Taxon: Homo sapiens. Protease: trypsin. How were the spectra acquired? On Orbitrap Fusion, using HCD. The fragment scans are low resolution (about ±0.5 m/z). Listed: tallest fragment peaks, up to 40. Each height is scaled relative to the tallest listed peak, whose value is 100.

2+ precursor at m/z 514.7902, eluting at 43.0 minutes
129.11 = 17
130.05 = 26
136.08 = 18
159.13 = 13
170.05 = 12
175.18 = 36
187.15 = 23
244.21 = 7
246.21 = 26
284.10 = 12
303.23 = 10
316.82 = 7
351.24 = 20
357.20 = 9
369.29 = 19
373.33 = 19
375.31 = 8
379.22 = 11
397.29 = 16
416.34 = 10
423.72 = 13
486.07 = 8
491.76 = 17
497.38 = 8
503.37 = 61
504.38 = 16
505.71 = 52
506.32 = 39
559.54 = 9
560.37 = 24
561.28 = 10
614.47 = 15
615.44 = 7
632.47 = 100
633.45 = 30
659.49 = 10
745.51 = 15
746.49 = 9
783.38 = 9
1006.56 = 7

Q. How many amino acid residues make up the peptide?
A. Its length is 9 residues.

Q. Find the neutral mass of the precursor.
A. 1027.566 Da, found by subtracting 1.00728 from the m/z and multiplying the difference by 2.

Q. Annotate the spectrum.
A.
- 175.18: y1
- 303.23: y2
- 416.34: y3
- 503.37: y4
- 632.47: y5
- 316.82: y5^2
- 745.51: y6
- 373.33: y6^2
- 423.72: y7^2
- 284.10: b3
- 397.29: b4
- 614.47: y5-18
- 379.22: b4-18
- 369.29: a4
- 505.71: precursor-18^2
- 504.38: y4 M+1
- 633.45: y5 M+1

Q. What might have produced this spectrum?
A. {"(pyro)-QATIESLKR": "high"}

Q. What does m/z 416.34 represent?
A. The peak at m/z 416.34 is the ion y3, which here means the last 3 residues (LKR), charge 1+.

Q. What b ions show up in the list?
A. b3 and b4.

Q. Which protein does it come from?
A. Transcription elongation factor A N-terminal and central domain-containing protein 2 (TCEANC2, Q96MN5), residues 27 to 35.